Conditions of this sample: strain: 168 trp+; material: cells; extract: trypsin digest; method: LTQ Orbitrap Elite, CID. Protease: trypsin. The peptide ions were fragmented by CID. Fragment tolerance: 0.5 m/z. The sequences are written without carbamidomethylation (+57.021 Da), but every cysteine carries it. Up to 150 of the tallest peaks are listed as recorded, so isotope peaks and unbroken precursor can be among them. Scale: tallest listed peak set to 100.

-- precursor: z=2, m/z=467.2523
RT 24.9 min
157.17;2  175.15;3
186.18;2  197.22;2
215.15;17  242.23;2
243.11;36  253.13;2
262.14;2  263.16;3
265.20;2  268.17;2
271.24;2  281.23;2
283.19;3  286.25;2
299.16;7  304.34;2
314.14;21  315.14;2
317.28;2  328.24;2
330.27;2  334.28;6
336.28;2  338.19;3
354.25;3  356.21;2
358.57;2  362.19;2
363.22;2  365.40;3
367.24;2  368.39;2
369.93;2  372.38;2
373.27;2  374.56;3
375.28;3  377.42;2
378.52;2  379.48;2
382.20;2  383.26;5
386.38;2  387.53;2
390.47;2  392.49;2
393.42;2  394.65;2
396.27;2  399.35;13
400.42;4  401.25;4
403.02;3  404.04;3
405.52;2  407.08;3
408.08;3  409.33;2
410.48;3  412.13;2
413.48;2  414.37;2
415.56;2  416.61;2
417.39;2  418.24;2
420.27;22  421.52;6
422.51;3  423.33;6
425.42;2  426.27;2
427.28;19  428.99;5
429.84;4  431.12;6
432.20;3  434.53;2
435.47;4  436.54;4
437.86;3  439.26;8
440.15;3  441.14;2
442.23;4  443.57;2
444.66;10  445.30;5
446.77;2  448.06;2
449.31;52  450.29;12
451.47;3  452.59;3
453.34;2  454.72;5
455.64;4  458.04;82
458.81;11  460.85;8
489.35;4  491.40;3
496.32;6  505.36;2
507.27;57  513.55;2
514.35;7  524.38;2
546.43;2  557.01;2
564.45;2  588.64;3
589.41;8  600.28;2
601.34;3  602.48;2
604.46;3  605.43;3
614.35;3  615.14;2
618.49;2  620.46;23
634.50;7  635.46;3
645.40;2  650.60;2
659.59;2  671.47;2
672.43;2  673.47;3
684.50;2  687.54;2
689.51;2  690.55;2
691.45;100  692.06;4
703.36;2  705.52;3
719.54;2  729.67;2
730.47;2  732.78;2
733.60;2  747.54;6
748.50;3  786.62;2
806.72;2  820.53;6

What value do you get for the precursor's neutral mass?
932.490 Da = 2 × (m/z − 1.00728).

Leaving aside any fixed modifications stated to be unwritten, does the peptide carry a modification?
No, none to report.

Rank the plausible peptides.
IEAISGTSR
Est. probability: 0.99

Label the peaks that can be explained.
y1 175.15, a2 215.15, b2 243.11, y2 262.14, b3 314.14, y3 363.22, a4 399.35, b4-H2O 409.33, y4 420.27, b4 427.28, precursor-H2O^2 458.04, b5-H2O 496.32, y5 507.27, b5 514.35, y6 620.46, y7 691.45, y8 820.53

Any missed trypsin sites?
None.

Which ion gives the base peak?
The peak at m/z 691.45 belongs to y7, i.e. the last 7 residues (AISGTSR), charge 1+.

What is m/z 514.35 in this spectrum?
m/z 514.35 is identified as b5, representing the first 5 residues (IEAIS), charge 1+.